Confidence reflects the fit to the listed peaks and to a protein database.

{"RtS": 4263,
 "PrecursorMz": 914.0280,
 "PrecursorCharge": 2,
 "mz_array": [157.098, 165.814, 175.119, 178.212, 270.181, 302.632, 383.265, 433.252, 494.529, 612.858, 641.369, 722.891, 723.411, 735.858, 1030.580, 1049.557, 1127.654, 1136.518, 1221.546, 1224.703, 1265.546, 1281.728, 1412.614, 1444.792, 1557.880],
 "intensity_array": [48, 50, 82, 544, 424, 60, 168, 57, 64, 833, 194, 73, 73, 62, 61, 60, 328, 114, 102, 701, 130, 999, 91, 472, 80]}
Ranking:
1. GVLLYGPPGTGK(gg)TLLAR (confident, 99%)
Modified residues: a diglycine remnant of ubiquitin on K12; Molecular formula: C83H139N23O23; Monoisotopic mass: 1826.0414 Da; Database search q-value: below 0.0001; Protein's organism: Homo sapiens
Fragment assignments: b2 = 157.098, y1 = 175.119, b3 = 270.181, b4 = 383.265, y11++ = 612.858, y12++ = 641.369, y13++ = 722.891, y10 = 1127.654, y11 = 1224.703, y12 = 1281.728, y13 = 1444.792, y14 = 1557.880

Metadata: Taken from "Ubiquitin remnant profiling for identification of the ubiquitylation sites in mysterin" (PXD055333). The sample under study is from Homo sapiens. Sample conditions: strain: HEK293T; material: cells; genotype: mysterin RZ finger mutant (H4509A) overexpression; extract: K-ε-GG ubiquitin remnant peptide enrichment. Proteins were cut into peptides with trypsin. The instrument in this experiment was Orbitrap Fusion Lumos; ions were fragmented by HCD.